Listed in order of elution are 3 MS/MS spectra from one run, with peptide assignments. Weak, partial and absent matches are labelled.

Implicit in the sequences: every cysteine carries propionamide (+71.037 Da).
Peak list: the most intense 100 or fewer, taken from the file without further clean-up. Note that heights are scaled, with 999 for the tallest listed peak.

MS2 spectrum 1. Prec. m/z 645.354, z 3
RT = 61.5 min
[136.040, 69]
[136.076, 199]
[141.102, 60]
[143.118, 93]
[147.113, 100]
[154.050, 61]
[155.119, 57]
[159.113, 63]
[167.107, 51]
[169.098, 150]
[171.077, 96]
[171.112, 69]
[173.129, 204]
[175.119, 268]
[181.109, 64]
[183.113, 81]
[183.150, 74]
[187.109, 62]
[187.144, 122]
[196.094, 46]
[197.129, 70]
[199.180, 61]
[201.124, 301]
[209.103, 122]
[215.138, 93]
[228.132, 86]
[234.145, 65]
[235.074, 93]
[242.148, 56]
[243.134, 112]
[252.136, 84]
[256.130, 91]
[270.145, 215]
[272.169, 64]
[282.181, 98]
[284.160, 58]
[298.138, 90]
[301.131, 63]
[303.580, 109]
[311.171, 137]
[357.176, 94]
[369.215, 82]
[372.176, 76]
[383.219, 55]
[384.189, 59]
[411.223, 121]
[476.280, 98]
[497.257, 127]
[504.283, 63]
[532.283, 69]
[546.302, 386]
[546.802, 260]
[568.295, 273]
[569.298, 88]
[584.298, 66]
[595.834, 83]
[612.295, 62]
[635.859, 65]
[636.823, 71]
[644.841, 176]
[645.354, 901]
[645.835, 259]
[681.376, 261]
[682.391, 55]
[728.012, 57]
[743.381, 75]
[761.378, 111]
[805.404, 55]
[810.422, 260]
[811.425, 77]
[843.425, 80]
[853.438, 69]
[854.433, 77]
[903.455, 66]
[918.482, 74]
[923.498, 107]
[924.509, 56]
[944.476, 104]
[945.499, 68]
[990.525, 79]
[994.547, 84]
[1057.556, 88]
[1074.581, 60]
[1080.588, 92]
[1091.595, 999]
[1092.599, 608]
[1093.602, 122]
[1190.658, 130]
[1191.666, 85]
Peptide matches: no confident match

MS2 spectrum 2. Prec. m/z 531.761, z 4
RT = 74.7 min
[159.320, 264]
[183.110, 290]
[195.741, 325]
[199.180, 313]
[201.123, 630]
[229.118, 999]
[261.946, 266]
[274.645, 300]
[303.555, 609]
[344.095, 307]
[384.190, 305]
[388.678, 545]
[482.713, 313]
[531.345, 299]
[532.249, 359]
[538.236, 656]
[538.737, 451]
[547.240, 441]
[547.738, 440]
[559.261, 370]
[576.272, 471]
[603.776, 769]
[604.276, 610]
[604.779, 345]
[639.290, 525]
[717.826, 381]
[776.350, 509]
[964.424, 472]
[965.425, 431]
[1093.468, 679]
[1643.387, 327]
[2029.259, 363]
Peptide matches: {"DKNFAIDIIESTHDYWR with an M+1 precursor": 0.90}
Elemental formula: C96H139N25O30
Intensity explained: 70%
From protein: Inorganic pyrophosphatase (PPA1, P37980)
Taxon: Bos taurus
Fragment annotation:
mz,ion
639.29,y4+
776.35,y5+
388.68,y5++
964.42,y7+
482.71,y7++
1093.47,y8+
547.24,y8++
603.78,y9++
717.83,y11++
576.27,b5+
538.24,y8-H2O++
559.26,b5-NH3+
201.12,internal ID-CO
229.12,internal ID
538.74,y8-H2O++ 13C
547.74,y8++ 13C
604.28,y9++ 13C
604.78,y9++ 13C2
965.43,y7+ 13C

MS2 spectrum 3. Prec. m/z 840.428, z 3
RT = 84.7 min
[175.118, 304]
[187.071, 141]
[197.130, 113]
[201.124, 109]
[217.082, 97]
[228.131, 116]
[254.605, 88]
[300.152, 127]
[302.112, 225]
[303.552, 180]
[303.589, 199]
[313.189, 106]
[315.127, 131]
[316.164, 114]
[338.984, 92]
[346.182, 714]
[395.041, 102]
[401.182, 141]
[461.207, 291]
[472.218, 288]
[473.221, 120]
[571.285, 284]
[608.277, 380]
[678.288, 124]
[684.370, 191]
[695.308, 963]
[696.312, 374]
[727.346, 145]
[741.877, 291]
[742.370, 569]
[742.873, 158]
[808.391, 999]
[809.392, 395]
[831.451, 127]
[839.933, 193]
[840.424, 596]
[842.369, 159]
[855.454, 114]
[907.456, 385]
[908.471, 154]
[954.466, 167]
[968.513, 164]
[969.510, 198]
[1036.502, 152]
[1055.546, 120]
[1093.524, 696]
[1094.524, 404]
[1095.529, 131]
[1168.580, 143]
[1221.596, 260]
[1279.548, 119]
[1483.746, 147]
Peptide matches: {"AVWDVLGNLSEIQGEVLSFDGNR with an M+1 precursor": 0.99}
Elemental formula: C111H172N30O37
Intensity explained: 65%
From protein: BAG family molecular chaperone regulator 5 (BAG5, Q2TA08)
Taxon: Bos taurus
Fragment annotation:
mz,ion
175.12,y1+
346.18,y3+
461.21,y4+
608.28,y5+
695.31,y6+
808.39,y7+
907.46,y8+
1036.50,y9+
1093.52,y10+
472.22,b4+
571.29,b5+
684.37,b6+
968.51,b9+
1055.55,b10+
678.29,y6-NH3+
187.07,internal GE
201.12,internal LS
217.08,internal SE
302.11,internal WD
315.13,internal QGE
401.18,internal VWD
473.22,b4+ 13C
696.31,y6+ 13C
809.39,y7+ 13C
969.51,b9+ 13C
1094.52,y10+ 13C
1095.53,y10+ 13C2

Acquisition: Sample from Bos taurus. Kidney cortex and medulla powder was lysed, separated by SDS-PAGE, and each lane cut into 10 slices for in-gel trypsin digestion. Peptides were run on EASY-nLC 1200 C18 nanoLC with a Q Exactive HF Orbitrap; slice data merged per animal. Sample details: strain: German Holstein; material: kidney cortex and medulla; medium: total mixed ration, 15% crude protein. Cleaved with trypsin. MS instrument: Q Exactive HF.